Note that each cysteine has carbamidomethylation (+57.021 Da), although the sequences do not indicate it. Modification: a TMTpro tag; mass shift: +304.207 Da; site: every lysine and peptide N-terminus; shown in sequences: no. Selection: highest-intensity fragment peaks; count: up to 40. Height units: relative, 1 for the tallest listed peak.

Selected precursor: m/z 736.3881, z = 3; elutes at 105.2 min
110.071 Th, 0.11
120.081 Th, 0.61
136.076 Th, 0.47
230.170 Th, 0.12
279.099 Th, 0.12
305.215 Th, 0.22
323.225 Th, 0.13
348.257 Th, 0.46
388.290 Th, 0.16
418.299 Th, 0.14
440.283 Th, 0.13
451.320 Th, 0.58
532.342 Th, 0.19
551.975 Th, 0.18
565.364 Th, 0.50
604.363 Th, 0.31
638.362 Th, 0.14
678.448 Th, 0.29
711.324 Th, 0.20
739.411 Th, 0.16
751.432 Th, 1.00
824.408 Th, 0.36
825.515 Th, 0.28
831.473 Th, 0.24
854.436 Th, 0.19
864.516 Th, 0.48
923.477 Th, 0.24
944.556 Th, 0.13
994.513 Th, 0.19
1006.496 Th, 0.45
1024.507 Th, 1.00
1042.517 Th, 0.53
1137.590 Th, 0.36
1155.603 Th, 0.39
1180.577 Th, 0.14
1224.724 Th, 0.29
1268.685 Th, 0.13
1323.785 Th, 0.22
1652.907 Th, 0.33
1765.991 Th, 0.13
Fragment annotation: 711.324 = y6; 824.408 = y7; 923.477 = y8; 994.513 = y9; 1180.577 = y11; 418.299 = b1; 604.363 = b3; 751.432 = b4; 864.516 = b5; 120.081 = imm F; 136.076 = imm Y; 305.215 = tag ion
Best candidate: LDAFIYDAAVLNYMAGR, 0.99
Modifications: only the fixed ones
Chemical formula: C95[13C]7H156N22[15N]2O28S
Monoisotopic mass: 2206.1417 Da
Error: +0.3 ppm
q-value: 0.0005
Source protein: Glutamate receptor ionotropic, NMDA 2B (Grin2b, Q00960)
Residues: 726-742
Precursor neutral mass: 2206.142 Da
Stretches of unproven order: D2-A3, D7-A8, N12-R17

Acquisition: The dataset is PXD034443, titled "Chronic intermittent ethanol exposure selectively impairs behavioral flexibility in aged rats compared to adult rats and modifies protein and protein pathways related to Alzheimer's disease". Source organism: Rattus norvegicus. Conditions of this sample: material: hippocampus; time: aged (70 weeks old at start); tmt mix: ethanol gavage and water gavage rats; fraction: 13. Enzymatic digestion was performed using trypsin. Instrument = Q Exactive HF.